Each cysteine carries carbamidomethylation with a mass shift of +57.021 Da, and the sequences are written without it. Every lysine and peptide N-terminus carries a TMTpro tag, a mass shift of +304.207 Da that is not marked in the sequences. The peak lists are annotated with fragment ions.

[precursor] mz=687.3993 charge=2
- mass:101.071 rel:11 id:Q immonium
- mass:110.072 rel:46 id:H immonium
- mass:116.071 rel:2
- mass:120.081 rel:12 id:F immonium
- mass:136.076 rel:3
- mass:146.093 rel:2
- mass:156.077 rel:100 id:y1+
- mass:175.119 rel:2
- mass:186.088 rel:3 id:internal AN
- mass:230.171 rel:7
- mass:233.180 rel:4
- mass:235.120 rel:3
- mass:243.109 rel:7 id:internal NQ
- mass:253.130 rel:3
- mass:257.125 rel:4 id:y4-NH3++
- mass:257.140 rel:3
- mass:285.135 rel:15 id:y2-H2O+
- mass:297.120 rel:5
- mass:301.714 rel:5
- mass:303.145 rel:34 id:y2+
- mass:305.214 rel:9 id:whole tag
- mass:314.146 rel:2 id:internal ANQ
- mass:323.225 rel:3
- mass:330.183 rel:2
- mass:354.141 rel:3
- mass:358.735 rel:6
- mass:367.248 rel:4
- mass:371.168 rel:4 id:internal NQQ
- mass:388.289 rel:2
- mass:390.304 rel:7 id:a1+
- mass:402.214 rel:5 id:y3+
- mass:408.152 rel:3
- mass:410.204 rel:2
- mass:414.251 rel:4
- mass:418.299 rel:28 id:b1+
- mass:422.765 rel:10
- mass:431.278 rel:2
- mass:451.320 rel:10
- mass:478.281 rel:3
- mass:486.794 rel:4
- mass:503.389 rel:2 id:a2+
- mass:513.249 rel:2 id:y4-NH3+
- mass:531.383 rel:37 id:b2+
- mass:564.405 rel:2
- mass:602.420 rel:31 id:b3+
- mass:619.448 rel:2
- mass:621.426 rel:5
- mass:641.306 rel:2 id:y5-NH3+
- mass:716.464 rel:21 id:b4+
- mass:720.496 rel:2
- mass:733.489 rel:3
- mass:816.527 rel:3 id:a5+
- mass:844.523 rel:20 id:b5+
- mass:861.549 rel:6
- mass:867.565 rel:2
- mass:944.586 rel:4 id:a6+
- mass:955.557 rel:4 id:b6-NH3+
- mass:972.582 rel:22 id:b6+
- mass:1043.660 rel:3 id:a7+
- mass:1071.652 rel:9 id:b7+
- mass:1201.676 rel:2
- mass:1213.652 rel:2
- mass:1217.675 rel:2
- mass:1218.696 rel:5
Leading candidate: LLANQQVFH
Conf.: very high
Theoretical neutral mass: 1372.7788 Da | Precursor error: +3.8 ppm | Intensity explained: 78% | Source protein: LIM domain and actin-binding protein 1 (LIMA1, Q9UHB6) | Species: Homo sapiens | Measured neutral mass: 1372.784 Da | Termini: one end was not made by the enzyme

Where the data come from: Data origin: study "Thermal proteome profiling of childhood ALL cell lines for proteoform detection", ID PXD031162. The material is from Homo sapiens. Sample details: material: cells; health: childhood B cell precursor acute lymphoblastic leukemia; extract: soluble protein after heat treatment; fraction: 55. Protease used: trypsin. The fragmentation method was HCD, and the measurements were made on Q Exactive HF.